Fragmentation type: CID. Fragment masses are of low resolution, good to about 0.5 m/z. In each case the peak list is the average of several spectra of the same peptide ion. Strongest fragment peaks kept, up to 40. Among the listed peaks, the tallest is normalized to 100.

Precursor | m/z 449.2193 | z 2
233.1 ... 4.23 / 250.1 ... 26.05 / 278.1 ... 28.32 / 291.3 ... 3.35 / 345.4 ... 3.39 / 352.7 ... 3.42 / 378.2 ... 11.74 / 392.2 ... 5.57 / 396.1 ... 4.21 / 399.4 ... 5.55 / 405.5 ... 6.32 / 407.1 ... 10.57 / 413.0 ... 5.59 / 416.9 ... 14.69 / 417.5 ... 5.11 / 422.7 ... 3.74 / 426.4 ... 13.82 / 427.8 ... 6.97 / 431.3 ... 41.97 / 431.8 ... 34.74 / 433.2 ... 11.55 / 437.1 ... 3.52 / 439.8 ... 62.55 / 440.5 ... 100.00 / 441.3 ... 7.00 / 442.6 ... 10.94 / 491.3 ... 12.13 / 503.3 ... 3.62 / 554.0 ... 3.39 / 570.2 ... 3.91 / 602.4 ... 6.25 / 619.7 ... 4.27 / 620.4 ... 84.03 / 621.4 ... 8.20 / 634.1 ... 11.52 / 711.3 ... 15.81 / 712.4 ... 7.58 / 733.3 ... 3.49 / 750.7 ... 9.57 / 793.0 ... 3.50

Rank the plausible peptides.
NYEISSGK
Chance of being right: 0.99

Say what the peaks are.
  291.3 y3
  378.2 y4
  491.3 y5
  620.4 y6
  392.2 y7++
  278.1 b2
  407.1 b3
  602.4 y6-H2O
  503.3 b4-NH3
  733.3 b7-H2O
  250.1 a2
  440.5 p-H2O++
  621.4 y6 13C

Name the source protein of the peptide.
DNA repair protein rad50 (rad50, Q9UTJ8), residues 399 to 406.